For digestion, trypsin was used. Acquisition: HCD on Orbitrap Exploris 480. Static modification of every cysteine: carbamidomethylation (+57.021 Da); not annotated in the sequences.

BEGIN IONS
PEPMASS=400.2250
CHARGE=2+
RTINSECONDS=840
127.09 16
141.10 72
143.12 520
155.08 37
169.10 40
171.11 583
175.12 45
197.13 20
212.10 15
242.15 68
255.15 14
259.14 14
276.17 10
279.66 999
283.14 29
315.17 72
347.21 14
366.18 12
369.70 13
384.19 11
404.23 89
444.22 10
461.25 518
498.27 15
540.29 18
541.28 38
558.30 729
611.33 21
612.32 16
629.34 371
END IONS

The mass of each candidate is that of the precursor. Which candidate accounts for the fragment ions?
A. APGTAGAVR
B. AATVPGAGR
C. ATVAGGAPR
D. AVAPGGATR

Option D, AVAPGGATR.

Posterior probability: 99%
Explained peaks: 127.09 int. PG-CO; 141.10 int. AP-CO; 143.12 a2; 155.08 int. PG; 169.10 int. AP; 171.11 b2; 175.12 y1; 212.10 int. PGG; 242.15 b3; 259.14 y2-NH3; 276.17 y2; 279.66 y6 2+; 283.14 int. APGG; 315.17 y7 2+; 347.21 y3; 384.19 int. PGGAT; 404.23 y4; 444.22 y5-NH3; 461.25 y5; 540.29 y6-H2O; 541.28 y6-NH3; 558.30 y6; 611.33 y7-H2O; 612.32 y7-NH3; 629.34 y7